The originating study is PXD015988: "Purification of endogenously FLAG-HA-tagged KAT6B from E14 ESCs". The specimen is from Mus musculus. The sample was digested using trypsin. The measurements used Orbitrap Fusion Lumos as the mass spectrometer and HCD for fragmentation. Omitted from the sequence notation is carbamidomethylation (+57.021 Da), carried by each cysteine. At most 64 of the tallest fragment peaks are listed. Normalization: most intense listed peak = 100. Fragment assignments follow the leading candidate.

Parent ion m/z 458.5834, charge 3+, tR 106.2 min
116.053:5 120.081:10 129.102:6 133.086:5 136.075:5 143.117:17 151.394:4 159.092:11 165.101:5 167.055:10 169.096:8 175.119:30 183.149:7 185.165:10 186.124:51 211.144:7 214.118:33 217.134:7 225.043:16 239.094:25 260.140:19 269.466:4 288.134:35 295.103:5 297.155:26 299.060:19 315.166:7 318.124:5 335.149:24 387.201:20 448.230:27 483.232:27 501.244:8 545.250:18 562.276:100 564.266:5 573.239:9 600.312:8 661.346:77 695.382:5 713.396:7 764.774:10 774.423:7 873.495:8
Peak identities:
y1 +R: 175.119
y2 +C: 335.149
y3 +L: 448.230
y4 +N: 562.276
y5 +V: 661.346
y6 +I: 774.423
y7 +V: 873.495
b2 +NV: 214.118
b3 +T: 315.166
b4 +W: 501.244
b5 +V: 600.312
b6 +I: 713.396
y2-NH3: 318.124
y4-NH3: 545.250
b3-H2O: 297.155
b4-H2O: 483.232
b6-H2O: 695.382
a2: 186.124
int TW-CO: 260.140
int TW: 288.134
int VTW: 387.201
imm. W: 159.092
Possible peptides:
* NVTWVIVNLCR: 99%
Monoisotopic mass: 1372.7285 Da
Precursor mass error: -0.1 ppm
Intensity explained: 73%
Cleavages seen: 9 of 10
Protein: Importin subunit alpha-4 (Kpna3, O35344)
Order not shown by the fragments: N1-V2